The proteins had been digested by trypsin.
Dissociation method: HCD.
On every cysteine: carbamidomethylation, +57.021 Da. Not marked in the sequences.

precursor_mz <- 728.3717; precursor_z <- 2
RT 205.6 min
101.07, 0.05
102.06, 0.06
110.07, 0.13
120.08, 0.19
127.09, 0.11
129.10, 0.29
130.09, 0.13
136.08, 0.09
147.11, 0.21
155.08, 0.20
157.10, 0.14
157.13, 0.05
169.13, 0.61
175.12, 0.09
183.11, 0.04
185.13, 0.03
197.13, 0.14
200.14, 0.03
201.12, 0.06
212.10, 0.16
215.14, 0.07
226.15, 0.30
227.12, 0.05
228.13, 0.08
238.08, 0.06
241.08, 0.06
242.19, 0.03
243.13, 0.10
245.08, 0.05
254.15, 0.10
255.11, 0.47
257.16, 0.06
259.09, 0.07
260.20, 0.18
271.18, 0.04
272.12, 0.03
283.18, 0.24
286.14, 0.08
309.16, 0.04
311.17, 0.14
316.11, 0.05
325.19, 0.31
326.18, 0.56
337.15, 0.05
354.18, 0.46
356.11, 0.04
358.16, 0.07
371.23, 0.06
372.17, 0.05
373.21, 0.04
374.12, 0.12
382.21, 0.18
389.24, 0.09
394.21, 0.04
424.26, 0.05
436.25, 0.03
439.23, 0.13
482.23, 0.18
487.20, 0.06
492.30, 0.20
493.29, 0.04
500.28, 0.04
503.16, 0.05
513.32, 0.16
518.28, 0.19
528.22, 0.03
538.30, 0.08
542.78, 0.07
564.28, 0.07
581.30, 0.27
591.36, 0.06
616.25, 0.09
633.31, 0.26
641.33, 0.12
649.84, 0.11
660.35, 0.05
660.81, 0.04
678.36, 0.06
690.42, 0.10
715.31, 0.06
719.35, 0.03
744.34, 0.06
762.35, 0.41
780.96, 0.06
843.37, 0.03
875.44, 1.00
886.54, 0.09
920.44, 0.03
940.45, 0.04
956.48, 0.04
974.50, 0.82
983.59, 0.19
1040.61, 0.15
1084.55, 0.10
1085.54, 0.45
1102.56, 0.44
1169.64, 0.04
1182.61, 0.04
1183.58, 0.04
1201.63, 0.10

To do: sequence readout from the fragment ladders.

The neutral mass of the precursor (m/z 728.3717, 2+) is 1454.729 Da.

y ladder (C-terminus first), start = water + proton (19.018):
y1 147.11: +128.09 = K
y2 260.20: +113.09 = L/I
y3 389.24: +129.04 = E
y4 518.28: +129.04 = E
y5 633.31: +115.03 = D
y6 762.35: +129.04 = E
y7 875.44: +113.09 = L/I
y8 974.50: +99.06 = V
y9 1102.56: +128.06 = Q
y10 1201.63: +99.07 = V
From the final y ion to the whole peptide (MH+): 254.11 = unidentified residues

For the b series, read from the N-terminus and start from a proton (1.007):
b? 255.11: +254.10 = unidentified residues
b? 354.18: +99.07 = V
b? 482.23: +128.05 = Q
b? 581.30: +99.07 = V

From these steps alone: <gap 254.10>VQVLEDEELK. Mass does not tell L from I, so L stands for either.

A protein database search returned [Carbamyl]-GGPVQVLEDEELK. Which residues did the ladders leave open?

- [Carbamyl]-GGP: calculated 254.102, observed 254.10
Total: 1454.725 Da calculated, 1454.729 Da from the precursor.

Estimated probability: 99%
Peak annotations:
y1	147.11
y2	260.20
y3	389.24
y4	518.28
y5	633.31
y6	762.35
y7	875.44
y8	974.50
y9	1102.56
y10	1201.63
y11 2+	649.84
y12 2+	678.36
b3	255.11
b4	354.18
b5	482.23
b6	581.30
y1-H2O	129.10
y1-NH3	130.09
y2-H2O	242.19
y3-H2O	371.23
y6-H2O	744.34
y9-H2O	1084.55
y9-NH3	1085.54
y9-H2O 2+	542.78
y11-NH3 2+	641.33
b6-NH3	564.28
b9-H2O	920.44
a4	326.18
internal-GP-CO	127.09
internal-GP	155.08
internal-PV-CO	169.13
internal-PV	197.13
internal-VQ-CO	200.14
internal-LE-CO	215.14
internal-VQ	228.13
internal-EE-H2O	241.08
internal-LE	243.13
internal-ED	245.08
internal-GPV	254.15
internal-EE	259.09
internal-PVQ	325.19
internal-EDE-H2O	356.11
internal-LED	358.16
internal-EEL	372.17
internal-EDE	374.12
internal-GPVQ	382.21
internal-PVQV	424.26
internal-LEDE	487.20
internal-EDEE	503.16
imm Q	101.07
imm E	102.06